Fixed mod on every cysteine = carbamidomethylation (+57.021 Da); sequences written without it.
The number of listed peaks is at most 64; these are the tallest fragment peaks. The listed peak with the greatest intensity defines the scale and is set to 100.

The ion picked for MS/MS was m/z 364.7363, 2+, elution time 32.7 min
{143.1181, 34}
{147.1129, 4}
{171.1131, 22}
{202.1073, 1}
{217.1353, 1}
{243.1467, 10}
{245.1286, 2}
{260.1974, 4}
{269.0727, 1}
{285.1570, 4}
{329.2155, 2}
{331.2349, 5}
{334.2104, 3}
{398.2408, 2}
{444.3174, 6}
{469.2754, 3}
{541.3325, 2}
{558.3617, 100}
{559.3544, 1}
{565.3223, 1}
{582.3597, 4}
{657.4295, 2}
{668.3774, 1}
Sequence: AVNLAIK
Estimated probability: 0.99
Chemical formula: C33H61N9O9
Theoretical neutral mass: 727.4592 Da
Precursor error: -1.6 ppm
Intensity explained: 90%
Backbone bonds with an ion: 6 of 6
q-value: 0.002
Source protein: Subtilisin-like protease 1 (SUB1, Q8I0V0)
Taxon: Plasmodium falciparum
Measured neutral mass: 727.458 Da
Fragment assignments: 143.1181 a2, 147.1129 y1, 171.1131 b2, 260.1974 y2, 285.1570 b3, 329.2155 y6(2+), 331.2349 y3, 398.2408 b4, 444.3174 y4, 469.2754 b5, 541.3325 y5-NH3, 558.3617 y5, 582.3597 b6, 657.4295 y6

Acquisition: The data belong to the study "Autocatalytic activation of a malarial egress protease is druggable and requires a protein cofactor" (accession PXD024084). Organism: Plasmodium falciparum 3D7. The study examines how the malaria parasite egress protease SERA6 is activated at egress. Internally HA-tagged SERA6 (SERA6-mTAP) was immunoprecipitated from schizonts sampled over the course of egress. Coomassie-stained gel bands were analysed by peptide mapping to define the processed SERA6 species and co-purifying proteins. Proteolysis was carried out with trypsin. Recorded with CID fragmentation (instrument: Orbitrap Fusion Lumos).